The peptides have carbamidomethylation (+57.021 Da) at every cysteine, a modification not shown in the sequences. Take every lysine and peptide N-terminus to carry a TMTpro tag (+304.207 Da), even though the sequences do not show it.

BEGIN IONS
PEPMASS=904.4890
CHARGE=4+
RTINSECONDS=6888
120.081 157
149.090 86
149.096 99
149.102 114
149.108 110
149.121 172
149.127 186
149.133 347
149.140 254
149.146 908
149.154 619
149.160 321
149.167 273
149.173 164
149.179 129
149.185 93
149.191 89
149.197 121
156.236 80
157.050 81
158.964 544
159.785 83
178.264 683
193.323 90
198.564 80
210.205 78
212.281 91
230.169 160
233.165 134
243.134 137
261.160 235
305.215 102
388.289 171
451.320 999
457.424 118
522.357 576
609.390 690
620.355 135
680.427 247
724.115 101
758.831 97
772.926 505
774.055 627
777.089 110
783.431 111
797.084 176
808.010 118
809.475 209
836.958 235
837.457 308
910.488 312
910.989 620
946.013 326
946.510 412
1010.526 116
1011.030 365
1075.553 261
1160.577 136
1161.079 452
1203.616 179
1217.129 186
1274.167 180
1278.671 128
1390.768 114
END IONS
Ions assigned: 451.320 y1 +K, 522.357 y2 +A, 609.390 y3 +S, 680.427 y4 +A, 809.475 y5 +E, 620.355 b3 +DVT, 783.431 b4 +Y, 772.926 b8 2+, 836.958 b9 2+ +Q, 910.488 b10 2+ +F, 946.013 b11 2+ +A, 1010.526 b12 2+ +E, 1160.577 b15 2+ +ENG, 1217.129 b16 2+ +L, 120.081 imm. F, 305.215 intact tag, 837.457 b9 2+ 13C, 910.989 b10 2+ 13C, 946.510 b11 2+ 13C
Candidate: DVTYEEAKQFAEENGLLFLEASAK
Certainty: 0.99
Mods: only the fixed ones; Formula: C145[13C]21H259N31[15N]6O51; Share of listed intensity explained: 40%; Bonds covered: 14 of 23; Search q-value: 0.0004; Protein match: Ras-related protein Rab-14 (Rab14, Q91V41); Residues: 133-156; Observed mass: 3613.927 Da; Order not shown by the fragments: D1-T3, E5-K8, E13-G15, L17-L19

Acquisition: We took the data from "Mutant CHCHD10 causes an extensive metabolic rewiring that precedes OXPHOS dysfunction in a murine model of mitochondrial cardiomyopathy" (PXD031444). Derived from Mus musculus. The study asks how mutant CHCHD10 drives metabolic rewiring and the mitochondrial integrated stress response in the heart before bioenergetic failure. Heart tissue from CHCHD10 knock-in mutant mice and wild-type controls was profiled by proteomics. Recorded for this sample: material: heart. Proteolysis was carried out with trypsin. Precursors were fragmented using HCD; instrument: Orbitrap Fusion Lumos.